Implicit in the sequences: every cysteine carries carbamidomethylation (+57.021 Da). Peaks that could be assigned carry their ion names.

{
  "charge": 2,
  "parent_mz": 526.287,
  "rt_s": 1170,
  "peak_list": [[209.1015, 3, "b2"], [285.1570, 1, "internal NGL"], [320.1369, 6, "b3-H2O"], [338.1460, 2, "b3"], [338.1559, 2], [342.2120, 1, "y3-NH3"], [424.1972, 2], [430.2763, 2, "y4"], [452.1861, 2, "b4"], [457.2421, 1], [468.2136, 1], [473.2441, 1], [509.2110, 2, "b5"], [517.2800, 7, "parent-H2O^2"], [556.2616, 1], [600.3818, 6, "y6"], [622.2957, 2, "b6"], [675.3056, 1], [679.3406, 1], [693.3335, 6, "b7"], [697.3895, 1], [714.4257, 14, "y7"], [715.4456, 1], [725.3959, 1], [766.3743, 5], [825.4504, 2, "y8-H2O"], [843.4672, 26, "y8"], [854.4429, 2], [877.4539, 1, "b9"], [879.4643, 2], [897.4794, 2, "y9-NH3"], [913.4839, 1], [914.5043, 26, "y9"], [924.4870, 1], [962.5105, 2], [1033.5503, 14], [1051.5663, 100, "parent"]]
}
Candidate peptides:
* HAENGLAIAR - 99%
Molecular formula: C44H74N16O14
Matched intensity: 84%
Bond coverage: 8 of 9
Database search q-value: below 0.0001
Protein: Cystathionine beta-lyase (CCNA_01491, A0A0H3C825)
Measured neutral mass: 1050.559 Da
Order not fixed by the main ion series: I8-A9

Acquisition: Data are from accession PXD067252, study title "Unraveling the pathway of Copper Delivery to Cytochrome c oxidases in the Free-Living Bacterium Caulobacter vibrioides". Sample source (organism): Caulobacter vibrioides NA1000. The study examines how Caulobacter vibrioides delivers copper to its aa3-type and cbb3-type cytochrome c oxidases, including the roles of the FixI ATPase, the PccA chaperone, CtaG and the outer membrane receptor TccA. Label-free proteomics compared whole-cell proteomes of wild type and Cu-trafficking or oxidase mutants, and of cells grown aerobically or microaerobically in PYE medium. Experimental condition: strain: NA1000; material: whole cells. Proteins were proteolysed with trypsin. The data come from timsTOF Pro.